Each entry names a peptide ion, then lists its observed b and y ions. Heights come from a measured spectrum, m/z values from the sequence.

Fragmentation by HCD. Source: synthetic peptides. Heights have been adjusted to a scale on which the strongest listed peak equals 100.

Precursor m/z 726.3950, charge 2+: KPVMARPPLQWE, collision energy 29
{148.060, 26} y1; {226.155, 45} b2
{325.223, 34} b3; {334.140, 59} y2
{439.257, 3} b8++; {456.264, 24} b4
{462.198, 8} y3; {527.301, 14} b5
{559.829, 70} b10++; {652.868, 50} b11++
{662.348, 52} y11++; {672.335, 4} y5
{683.402, 51} b6; {769.388, 83} y6
{780.455, 3} b7; {925.489, 17} y7
{996.526, 44} y8; {1118.650, 36} b10
{1127.567, 84} y9; {1226.635, 64} y10
{1323.688, 100} y11

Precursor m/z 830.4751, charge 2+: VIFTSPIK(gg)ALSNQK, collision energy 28
{147.113, 3} y1; {213.160, 35} b2
{275.171, 4} y2; {360.228, 15} b3
{389.214, 8} y3; {461.276, 11} b4
{476.246, 19} y4; {508.298, 1} y8++
{548.308, 7} b5; {556.825, 39} y9++
{589.330, 11} y5; {600.341, 29} y10++
{650.865, 13} y11++; {660.367, 20} y6
{724.399, 67} y12++; {780.941, 8} y13++
{902.505, 19} y7; {1000.583, 4} b8
{1015.589, 4} y8; {1071.620, 3} b9
{1112.642, 100} y9; {1184.704, 3} b10
{1199.674, 49} y10; {1300.722, 32} y11
{1447.790, 24} y12

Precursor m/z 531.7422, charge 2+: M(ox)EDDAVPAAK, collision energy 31
{147.113, 23} y1; {218.150, 13} y2
{277.085, 13} b2; {289.187, 5} y3
{386.240, 100} y4; {392.112, 6} b3
{485.308, 13} y5; {507.139, 5} b4
{556.345, 11} y6; {578.176, 8} b5
{671.372, 16} y7; {677.245, 5} b6
{786.399, 33} y8; {915.442, 9} y9

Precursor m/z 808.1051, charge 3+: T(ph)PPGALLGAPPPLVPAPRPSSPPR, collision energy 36
{175.119, 13} y1; {272.172, 12} y2
{531.296, 5} y10++; {640.341, 4} y6
{685.899, 5} y13++; {734.425, 18} y14++
{782.952, 100} y15++; {818.470, 13} y16++
{846.981, 66} y17++; {903.523, 32} y18++
{960.065, 21} y19++; {995.583, 10} y20++
{1024.094, 35} y21++; {1061.585, 7} y10
{1072.621, 27} y22++; {1370.790, 5} y13

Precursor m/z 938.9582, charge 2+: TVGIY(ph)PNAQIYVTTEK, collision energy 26
{147.113, 3} y1; {201.123, 7} b2
{258.145, 17} b3; {276.155, 2} y2
{371.229, 8} b4; {377.203, 5} y3
{478.251, 17} y4; {577.319, 8} y5
{614.259, 24} b5; {632.333, 10} y11++
{740.383, 18} y6; {753.847, 30} y12++
{810.389, 9} y13++; {838.900, 41} y14++
{853.467, 6} y7; {888.434, 4} y15++
{981.525, 7} y8; {1024.450, 2} b9
{1052.562, 6} y9; {1137.534, 3} b10
{1166.605, 3} y10; {1263.658, 100} y11
{1506.688, 21} y12; {1676.793, 3} y14

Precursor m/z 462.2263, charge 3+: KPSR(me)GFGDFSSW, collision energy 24
{205.097, 39} y1; {292.129, 17} y2
{430.225, 9} b8++; {503.759, 15} b9++
{547.275, 50} b10++; {590.791, 100} b11++
{1006.510, 1} b9

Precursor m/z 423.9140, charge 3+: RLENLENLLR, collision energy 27
{175.119, 15} y1; {270.192, 9} b2
{288.203, 19} y2; {313.685, 2} b5++
{399.235, 18} b3; {401.287, 15} y3
{513.278, 100} b4; {515.330, 85} y4
{626.362, 64} b5; {644.373, 38} y5
{755.405, 10} b6; {869.448, 6} b7

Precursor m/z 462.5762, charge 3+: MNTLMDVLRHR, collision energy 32
{175.119, 57} y1; {246.091, 15} b2
{312.178, 12} y2; {340.719, 51} y5++
{347.138, 4} b3; {398.233, 15} y6++
{463.753, 54} y7++; {520.295, 43} y8++
{570.819, 96} y9++; {581.363, 2} y4
{627.840, 100} y10++; {680.431, 2} y5
{795.458, 2} y6; {926.499, 4} y7

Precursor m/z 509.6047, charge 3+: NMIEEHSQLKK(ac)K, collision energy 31
{147.113, 6} y1; {246.091, 13} b2
{317.218, 12} y2; {359.175, 4} b3
{387.248, 3} y6++; {445.313, 5} y3
{455.777, 16} y7++; {520.298, 17} y8++
{558.397, 4} y4; {584.820, 58} y9++
{641.362, 100} y10++; {686.456, 3} y5
{706.882, 11} y11++; {773.488, 12} y6
{910.547, 4} y7; {1039.589, 3} y8